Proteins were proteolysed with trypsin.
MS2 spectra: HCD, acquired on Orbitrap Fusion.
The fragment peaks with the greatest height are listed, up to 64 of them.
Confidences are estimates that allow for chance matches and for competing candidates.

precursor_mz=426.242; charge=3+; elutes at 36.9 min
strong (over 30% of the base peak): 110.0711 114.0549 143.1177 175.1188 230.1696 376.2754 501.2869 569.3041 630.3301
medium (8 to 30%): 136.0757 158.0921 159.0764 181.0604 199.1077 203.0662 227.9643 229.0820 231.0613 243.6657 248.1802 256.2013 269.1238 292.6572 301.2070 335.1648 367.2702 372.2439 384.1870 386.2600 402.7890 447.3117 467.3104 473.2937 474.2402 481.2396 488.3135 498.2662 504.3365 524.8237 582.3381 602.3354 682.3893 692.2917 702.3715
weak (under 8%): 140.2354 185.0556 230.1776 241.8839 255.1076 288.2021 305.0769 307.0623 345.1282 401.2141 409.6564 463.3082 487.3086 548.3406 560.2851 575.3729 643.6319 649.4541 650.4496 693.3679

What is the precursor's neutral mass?
Subtract 1.00728 from the m/z and multiply the result by 3: 1275.704 Da.

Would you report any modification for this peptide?
Yes, the peptide is modified: acetylation on the N-terminus, a TMT 6/10/11-plex tag on K6 and a TMT 6/10/11-plex tag on K7.

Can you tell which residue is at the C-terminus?
Lysine (K)

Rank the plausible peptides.
[Acetyl]-ADDEAK[TMT6plex]K[TMT6plex], 99%

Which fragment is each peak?
114.0549: b1+
229.0820: b2+
230.1696: intact tag
367.2702: y2++
376.2754: y1+
402.7890: y3++
467.3104: y4++
524.8237: y5++
582.3381: y6++

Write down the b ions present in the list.
b1 and b2.

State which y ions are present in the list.
y1, y2, y3, y4, y5 and y6.

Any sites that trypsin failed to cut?
Number missed: 1, directly after K6.

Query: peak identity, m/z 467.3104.
It is y4++ at m/z 467.3104: the last 4 residues (EAKK), charge 2+.